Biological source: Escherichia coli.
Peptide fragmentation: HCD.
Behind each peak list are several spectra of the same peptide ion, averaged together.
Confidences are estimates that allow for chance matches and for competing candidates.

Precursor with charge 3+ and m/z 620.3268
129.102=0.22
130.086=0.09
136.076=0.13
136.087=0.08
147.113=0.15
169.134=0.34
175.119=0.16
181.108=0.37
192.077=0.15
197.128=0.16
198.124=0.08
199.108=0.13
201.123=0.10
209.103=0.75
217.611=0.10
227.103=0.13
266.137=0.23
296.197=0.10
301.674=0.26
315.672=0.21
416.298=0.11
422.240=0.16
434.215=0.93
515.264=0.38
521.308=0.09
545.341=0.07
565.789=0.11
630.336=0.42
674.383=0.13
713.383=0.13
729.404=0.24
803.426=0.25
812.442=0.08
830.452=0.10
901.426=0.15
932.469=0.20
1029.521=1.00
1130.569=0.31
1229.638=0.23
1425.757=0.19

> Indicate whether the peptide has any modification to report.
Negative.

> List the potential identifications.
1. HAPQPVVTPEEEELRK 99%

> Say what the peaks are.
  1029.521 y8
  434.215 b4
  209.103 b2
  630.336 b6
  515.264 y8++
  181.108 a2
  169.134 int PV-CO
  1130.569 y9
  803.426 y6
  729.404 b7
  1229.638 y10
  266.137 b5++
  129.102 y1-H2O
  315.672 b6++
  932.469 y7
  1425.757 y12
  422.240 int PQPV
  197.128 int PV
  147.113 y1
  713.383 y12++
  199.108 int TP
  674.383 y5
  227.103 int PE
  565.789 y9++
  416.298 y3
  830.452 b8
  201.123 int VT
  217.611 b4++
  296.197 int PVV
  130.086 y1-NH3
  521.308 int PQPVV
  812.442 b8-H2O
  545.341 y4

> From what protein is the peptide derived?
Pyruvate dehydrogenase [ubiquinone] (poxB, P07003), residues 178 to 193.